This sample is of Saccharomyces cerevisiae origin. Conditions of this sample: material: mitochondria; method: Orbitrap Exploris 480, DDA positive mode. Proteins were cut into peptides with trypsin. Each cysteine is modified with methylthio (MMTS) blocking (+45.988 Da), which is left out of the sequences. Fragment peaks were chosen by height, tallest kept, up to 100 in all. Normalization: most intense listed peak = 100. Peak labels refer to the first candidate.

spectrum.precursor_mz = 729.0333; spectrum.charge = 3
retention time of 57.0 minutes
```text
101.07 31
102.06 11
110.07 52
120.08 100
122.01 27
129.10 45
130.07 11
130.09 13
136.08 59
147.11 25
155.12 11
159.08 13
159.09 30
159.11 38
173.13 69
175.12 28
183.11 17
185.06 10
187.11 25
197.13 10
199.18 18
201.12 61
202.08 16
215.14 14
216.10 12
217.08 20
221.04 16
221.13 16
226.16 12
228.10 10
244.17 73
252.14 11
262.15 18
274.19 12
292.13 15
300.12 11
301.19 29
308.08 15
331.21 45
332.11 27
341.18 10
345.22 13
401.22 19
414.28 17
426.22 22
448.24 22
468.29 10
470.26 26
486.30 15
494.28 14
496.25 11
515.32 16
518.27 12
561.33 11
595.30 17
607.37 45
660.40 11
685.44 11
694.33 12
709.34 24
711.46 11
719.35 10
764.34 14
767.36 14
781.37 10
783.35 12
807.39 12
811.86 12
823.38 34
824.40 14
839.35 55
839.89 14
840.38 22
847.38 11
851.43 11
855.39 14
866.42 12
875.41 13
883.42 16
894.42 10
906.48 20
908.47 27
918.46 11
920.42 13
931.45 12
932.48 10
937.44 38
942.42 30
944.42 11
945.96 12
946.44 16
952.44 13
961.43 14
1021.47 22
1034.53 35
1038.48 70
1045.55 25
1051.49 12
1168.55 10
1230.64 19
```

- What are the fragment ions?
  y1 +R (175.12), y2 +S (262.15), y3 +W (448.24), y4 +F (595.30), y5 +N (709.34), y6 +N (823.38), y7 +N (937.44), y8 +T (1038.48), b2 +VS (187.11), b5 +LHG (494.28), b6 +L (607.37), b9 +PSD (906.48), b10 +Q (1034.53), y7-NH3 (920.42), y8-NH3 (1021.47), y13-NH3 2+ (781.37), y15-NH3 2+ (866.42), b12-H2O (1230.64), a2 (159.11), int. PSD (300.12), Imm-Q (101.07), Imm-H (110.07), Imm-F (120.08), Imm-W (159.09)

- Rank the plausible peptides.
  VSLHGLPSDQLTNNNFWSR
Est. probability: 0.99

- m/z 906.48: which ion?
  You are looking at b9 at m/z 906.48, which corresponds to the first 9 residues (VSLHGLPSD), charge 1+.

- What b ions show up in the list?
  b2, b5, b6, b9 and b10.